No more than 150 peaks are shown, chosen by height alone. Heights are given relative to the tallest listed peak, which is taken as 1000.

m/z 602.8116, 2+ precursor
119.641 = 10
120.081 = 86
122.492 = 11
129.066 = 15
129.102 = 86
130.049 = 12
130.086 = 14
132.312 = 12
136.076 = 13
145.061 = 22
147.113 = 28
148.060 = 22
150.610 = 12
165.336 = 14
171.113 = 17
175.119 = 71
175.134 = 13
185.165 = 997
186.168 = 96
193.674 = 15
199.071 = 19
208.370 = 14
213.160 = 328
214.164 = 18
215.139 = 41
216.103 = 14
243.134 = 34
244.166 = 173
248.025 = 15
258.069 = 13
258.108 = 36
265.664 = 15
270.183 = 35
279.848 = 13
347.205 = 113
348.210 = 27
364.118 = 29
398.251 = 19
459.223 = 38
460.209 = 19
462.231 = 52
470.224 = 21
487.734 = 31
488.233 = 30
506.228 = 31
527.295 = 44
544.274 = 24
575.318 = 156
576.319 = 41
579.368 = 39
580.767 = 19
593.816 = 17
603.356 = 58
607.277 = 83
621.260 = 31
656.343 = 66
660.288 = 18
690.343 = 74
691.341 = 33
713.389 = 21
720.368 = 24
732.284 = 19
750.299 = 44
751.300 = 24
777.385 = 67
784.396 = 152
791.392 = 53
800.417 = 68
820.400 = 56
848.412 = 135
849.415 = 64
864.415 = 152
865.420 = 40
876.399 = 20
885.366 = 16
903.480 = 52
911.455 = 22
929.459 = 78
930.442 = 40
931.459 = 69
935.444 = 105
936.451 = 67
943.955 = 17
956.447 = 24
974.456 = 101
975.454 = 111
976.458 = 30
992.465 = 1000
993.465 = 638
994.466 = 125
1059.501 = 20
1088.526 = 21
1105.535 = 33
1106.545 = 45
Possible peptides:
  VIGSGTN(+0.98)LDTAR: high, 99%
Calculated mass: 1203.6095 Da | Precursor error: -0.7 ppm | Share of listed intensity explained: 66% | Cleavages seen: 9 of 11 | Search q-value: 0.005 | Measured neutral mass: 1203.609 Da | Stretches of unproven order: V1-I2, T10-A11
Assigned peaks: 145.061 [int. GS]; 171.113 [int. IG]; 175.119 [y_1]; 185.165 [a_2]; 186.168 [a_2 isotope]; 213.160 [b_2]; 214.164 [b_2 isotope]; 270.183 [b_3]; 347.205 [y_3]; 348.210 [y_3 isotope]; 459.223 [y_9-18(2+)]; 462.231 [y_4]; 487.734 [y_10-18(2+)]; 488.233 [y_10-18(2+) isotope]; 544.274 [y_11-18(2+)]; 575.318 [y_5]; 576.319 [y_5 isotope]; 690.343 [y_6]; 691.341 [y_6 isotope]; 791.392 [y_7]; 848.412 [y_8]; 849.415 [y_8 isotope]; 935.444 [y_9]; 936.451 [y_9 isotope]; 974.456 [y_10-18]; 975.454 [y_10-18 isotope]; 976.458 [y_10-18 2nd isotope]; 992.465 [y_10]; 993.465 [y_10 isotope]; 994.466 [y_10 2nd isotope]; 1088.526 [y_11-17]

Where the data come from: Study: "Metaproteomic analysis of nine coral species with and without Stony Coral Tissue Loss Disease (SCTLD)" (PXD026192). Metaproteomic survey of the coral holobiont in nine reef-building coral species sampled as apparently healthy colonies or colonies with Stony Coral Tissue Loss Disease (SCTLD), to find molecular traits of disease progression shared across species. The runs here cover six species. Coral skeleton with tissue was lysed in 5% SDS by brushing and tip sonication, then reduced (DTT), alkylated (CAA) and trypsin-digested on micro S-traps; label-free bottom-up LC-MS/MS on an Orbitrap Fusion Lumos. Recorded for this sample: organism: Pseudodiploria strigosa; material: coral nubbin (tissue with skeleton). Digestion enzyme: trypsin. What were the spectra measured on? Orbitrap Fusion Lumos.